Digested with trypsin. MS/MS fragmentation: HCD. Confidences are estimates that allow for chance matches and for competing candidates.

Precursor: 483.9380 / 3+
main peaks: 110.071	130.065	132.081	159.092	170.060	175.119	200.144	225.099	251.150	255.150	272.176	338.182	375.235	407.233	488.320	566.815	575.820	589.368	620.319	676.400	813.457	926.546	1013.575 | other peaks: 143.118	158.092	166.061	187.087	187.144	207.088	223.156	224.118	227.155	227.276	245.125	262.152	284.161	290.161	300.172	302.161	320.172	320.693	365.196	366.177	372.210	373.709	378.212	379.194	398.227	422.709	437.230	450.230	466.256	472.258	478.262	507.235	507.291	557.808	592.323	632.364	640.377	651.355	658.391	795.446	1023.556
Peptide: WLHSLHSTLLSR, 99%
Mods: none
Chemical formula: C66H104N20O17
Calculated mass: 1448.7888 Da
Error: +2.3 ppm
Matched intensity: 70%
Residues whose order the peaks leave open: none
Fragment assignments:
mz,ion
110.071,imm H
158.092,y1-17
159.092,imm W
175.119,y1
207.088,internal-HS-18
223.156,internal-LH-28
225.099,internal-HS
245.125,y2-17
251.150,internal-LH
262.152,y2
272.176,a2
300.172,b2
320.172,internal-LHS-18
338.182,internal-LHS
375.235,y3
398.227,y7-18^2
407.233,y7^2
437.230,b3
478.262,prec-17^3
488.320,y4
507.291,y9^2
566.815,y10-18^2
575.820,y10^2
589.368,y5
632.364,y11^2
658.391,y6-18
676.400,y6
795.446,y7-18
813.457,y7
926.546,y8
1013.575,y9